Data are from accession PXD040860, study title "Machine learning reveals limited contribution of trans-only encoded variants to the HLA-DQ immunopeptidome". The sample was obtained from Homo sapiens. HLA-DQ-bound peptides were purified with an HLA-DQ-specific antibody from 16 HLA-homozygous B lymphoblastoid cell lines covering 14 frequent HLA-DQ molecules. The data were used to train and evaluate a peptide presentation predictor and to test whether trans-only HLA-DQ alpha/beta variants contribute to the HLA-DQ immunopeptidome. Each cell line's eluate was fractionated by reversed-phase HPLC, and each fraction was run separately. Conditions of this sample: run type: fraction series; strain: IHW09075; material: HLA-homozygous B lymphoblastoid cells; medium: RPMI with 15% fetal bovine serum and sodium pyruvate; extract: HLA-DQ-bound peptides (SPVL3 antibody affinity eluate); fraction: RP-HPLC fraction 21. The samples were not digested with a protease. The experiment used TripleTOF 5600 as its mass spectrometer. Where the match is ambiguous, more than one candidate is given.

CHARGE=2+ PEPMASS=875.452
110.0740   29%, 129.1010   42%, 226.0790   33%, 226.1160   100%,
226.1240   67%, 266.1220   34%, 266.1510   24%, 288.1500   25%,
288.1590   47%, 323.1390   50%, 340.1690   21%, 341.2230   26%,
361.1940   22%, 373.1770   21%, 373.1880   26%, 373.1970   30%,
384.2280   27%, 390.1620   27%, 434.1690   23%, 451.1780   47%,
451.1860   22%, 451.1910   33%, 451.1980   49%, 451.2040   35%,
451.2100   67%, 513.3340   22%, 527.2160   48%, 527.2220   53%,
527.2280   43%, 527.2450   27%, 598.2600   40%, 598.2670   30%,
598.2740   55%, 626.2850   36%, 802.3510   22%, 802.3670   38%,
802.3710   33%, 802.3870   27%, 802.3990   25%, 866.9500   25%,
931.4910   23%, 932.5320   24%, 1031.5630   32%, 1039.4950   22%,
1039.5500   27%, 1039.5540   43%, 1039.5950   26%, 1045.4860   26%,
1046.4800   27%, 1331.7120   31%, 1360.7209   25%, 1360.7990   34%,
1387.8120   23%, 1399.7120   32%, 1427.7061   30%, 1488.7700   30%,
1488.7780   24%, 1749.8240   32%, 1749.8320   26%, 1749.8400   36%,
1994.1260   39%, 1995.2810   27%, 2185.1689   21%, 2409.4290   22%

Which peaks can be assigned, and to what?
110.0740 immonium H
226.0790 b2
323.1390 b3
373.1880 internal PQF
390.1620 y3
434.1690 b4-17
451.1910 b4
527.2220 y4
598.2600 b5
626.2850 y5
802.3990 b14^2
866.9500 precursor-17^2
1039.5540 y9
1360.7209 b12
1427.7061 y12
1488.7780 b13

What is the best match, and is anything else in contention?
{"[Gln->pyro-Glu]-QNPQFIKATIVHQDQ": "99%"}

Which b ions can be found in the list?
b2, b3, b4, b5, b12, b13 and b14.

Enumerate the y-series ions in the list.
y3, y4, y5, y9 and y12.

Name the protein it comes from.
Semaphorin-7A (SEMA7A, O75326), residues 220 to 234.